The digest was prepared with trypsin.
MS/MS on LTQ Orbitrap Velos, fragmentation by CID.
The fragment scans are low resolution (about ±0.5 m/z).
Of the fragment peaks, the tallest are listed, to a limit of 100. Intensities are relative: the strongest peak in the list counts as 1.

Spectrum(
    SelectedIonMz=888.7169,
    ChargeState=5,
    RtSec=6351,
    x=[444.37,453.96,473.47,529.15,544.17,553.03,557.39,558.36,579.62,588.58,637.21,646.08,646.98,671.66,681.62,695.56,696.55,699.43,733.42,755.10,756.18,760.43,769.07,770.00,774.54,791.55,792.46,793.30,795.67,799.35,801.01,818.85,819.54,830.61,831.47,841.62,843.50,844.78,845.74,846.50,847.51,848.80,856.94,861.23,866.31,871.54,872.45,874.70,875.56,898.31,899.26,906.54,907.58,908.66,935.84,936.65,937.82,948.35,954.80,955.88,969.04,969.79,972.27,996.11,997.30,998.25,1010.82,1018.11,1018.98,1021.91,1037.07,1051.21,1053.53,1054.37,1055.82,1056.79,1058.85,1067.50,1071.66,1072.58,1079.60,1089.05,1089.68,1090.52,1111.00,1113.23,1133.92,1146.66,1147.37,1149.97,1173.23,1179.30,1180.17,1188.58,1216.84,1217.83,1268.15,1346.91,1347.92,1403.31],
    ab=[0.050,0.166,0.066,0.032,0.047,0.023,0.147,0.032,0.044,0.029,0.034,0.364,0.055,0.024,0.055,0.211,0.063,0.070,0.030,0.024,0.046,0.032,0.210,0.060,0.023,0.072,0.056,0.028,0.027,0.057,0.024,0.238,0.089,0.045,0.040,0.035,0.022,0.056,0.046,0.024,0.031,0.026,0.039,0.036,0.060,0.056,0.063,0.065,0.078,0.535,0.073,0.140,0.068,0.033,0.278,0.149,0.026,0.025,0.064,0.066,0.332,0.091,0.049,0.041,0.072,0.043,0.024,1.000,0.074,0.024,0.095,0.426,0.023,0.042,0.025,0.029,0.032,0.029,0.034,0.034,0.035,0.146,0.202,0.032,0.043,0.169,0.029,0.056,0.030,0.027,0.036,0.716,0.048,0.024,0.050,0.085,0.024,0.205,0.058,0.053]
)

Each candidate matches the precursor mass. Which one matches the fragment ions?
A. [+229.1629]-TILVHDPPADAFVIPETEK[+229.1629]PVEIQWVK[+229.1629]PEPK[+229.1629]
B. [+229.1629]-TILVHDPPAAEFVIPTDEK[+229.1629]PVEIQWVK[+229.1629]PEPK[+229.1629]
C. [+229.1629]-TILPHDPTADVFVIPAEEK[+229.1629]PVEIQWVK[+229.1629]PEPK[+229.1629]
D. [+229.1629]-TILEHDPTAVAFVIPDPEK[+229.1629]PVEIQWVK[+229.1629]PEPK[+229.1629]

[+229.1629]-TILPHDPTADVFVIPAEEK[+229.1629]PVEIQWVK[+229.1629]PEPK[+229.1629], choice C.

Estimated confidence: 0.99
Peak assignments:
mz,ion
898.31,y(17)+++
646.08,b(10)++
969.04,y(19)+++
935.84,y(18)+++
818.85,b(13)++
695.56,b(11)++
769.07,b(12)++
453.96,b(6)++
557.39,b(3)
1089.05,y(22)+++
906.54,b(6)
791.55,b(5)
699.43,y(4)
907.58,b(6) isotope
473.47,y(2)
444.37,b(2)
558.36,b(3) isotope
1056.79,y(5)